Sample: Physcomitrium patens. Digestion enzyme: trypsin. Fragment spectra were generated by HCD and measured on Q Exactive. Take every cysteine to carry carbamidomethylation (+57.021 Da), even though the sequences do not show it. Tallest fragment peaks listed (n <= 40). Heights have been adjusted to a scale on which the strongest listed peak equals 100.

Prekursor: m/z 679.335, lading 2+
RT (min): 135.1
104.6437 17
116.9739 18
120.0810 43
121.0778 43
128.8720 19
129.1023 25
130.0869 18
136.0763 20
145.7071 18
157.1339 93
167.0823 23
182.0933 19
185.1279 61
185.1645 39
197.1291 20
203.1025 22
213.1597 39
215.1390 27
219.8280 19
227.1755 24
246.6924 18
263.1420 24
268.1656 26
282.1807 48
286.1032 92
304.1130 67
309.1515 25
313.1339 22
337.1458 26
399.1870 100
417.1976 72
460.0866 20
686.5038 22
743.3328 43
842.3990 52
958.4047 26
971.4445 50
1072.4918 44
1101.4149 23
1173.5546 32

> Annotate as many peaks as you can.
  743.3328 y5
  842.3990 y6
  971.4445 y7
  1072.4918 y8
  185.1279 b2
  268.1656 b3-18
  157.1339 a2
  120.0810 imm. F
  136.0763 imm. Y

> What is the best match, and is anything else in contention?
ALTTEVEEFYR
Confidence in the match: firm, 99%

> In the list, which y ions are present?
y5, y6, y7 and y8.

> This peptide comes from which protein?
PHD-type domain-containing protein (LOC112282371, A0A2K1KII6), residues 30 to 40.